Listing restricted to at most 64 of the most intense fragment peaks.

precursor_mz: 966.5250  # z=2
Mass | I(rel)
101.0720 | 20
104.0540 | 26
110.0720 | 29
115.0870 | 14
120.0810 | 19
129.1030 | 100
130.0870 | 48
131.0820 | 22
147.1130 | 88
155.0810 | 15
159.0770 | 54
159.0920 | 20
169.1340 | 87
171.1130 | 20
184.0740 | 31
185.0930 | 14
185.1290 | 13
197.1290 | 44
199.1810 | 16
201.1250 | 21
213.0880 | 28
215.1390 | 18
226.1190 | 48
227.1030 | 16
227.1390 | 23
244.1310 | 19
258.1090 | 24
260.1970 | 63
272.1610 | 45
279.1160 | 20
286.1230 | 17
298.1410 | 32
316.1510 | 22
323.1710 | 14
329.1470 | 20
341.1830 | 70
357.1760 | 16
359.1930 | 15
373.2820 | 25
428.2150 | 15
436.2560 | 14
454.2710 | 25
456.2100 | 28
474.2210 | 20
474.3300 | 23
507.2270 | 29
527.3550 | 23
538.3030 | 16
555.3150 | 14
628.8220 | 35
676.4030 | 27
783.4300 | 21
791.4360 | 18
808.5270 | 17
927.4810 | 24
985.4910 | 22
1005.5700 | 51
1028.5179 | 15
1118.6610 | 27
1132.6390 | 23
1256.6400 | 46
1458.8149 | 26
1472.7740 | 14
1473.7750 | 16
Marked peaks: 147.1130 = y1 | 260.1970 = y2 | 373.2820 = y3 | 474.3300 = y4 | 676.4030 = y6 | 791.4360 = y7 | 1005.5700 = y9 | 1118.6610 = y10 | 1458.8149 = y13 | 159.0770 = b2 | 272.1610 = b3 | 359.1930 = b4 | 474.2210 = b5 | 927.4810 = b9 | 1256.6400 = b12 | 628.8220 = b12^2+ | 129.1030 = y1-18 | 130.0870 = y1-17 | 527.3550 = y5-18 | 341.1830 = b4-18 | 456.2100 = b5-18 | 131.0820 = a2 | 185.0930 = internal DP-28 | 185.1290 = internal AL | 197.1290 = internal IT-18 | 201.1250 = internal LS | 213.0880 = internal DP | 215.1390 = internal IT | 244.1310 = internal DK | 298.1410 = internal LSD-18 | 316.1510 = internal LSD | 555.3150 = internal PDKIT | 104.0540 = immonium M
Possible identities:
- SALSDPDKITLDMATLIK (99%)
Modified residues: none; Molecular formula: C84H146N20O29S; Intensity explained: 62%; Cleavages seen: 12 of 17; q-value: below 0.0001; Precursor neutral mass: 1931.035 Da

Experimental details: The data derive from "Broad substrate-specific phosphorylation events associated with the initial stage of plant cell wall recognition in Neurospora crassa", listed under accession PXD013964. Species sampled: Neurospora crassa. The sample: strain: FGSC 2489; genotype: wild type; medium: Vogel's salts, pre-grown on 2% sucrose; treatment: D-xylose; dose: 2 mM; time: 2 minute. Peptides were generated by digestion with trypsin. The peptides were measured on Q Exactive.